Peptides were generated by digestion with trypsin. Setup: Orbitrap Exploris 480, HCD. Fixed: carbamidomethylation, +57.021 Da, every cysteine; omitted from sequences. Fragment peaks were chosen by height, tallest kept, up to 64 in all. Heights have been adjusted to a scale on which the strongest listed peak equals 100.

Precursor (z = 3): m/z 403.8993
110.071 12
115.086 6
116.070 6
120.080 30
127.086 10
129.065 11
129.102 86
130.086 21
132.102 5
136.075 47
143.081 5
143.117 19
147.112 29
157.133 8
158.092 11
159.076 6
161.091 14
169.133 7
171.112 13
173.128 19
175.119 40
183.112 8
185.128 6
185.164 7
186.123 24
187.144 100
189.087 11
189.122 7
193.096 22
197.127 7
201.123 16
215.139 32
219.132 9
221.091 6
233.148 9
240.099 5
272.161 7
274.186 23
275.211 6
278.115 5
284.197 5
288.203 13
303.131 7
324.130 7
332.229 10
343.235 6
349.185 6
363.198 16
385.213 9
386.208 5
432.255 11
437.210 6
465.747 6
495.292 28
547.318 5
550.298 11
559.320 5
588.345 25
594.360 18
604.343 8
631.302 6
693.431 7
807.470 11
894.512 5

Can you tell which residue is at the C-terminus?
Residue: lysine (K).

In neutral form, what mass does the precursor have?
From (m/z − 1.00728) × 3 we get 1208.676 Da.

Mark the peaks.
ion	m/z
y1-H2O+	129.102
y1-NH3+	130.086
imm(Y)	136.075
y1+	147.112
a2+	187.144
b2-H2O+	197.127
b2+	215.139
y2+	275.211
TSN internal	303.131
y3+	332.229
YGK internal	349.185
y4+	495.292
y5+	594.360
y6+	693.431
y7+	807.470

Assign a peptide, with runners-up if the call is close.
* TITSNVVYGKK: confident, 99%

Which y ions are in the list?
y1, y2, y3, y4, y5, y6 and y7.

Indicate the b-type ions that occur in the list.
b2.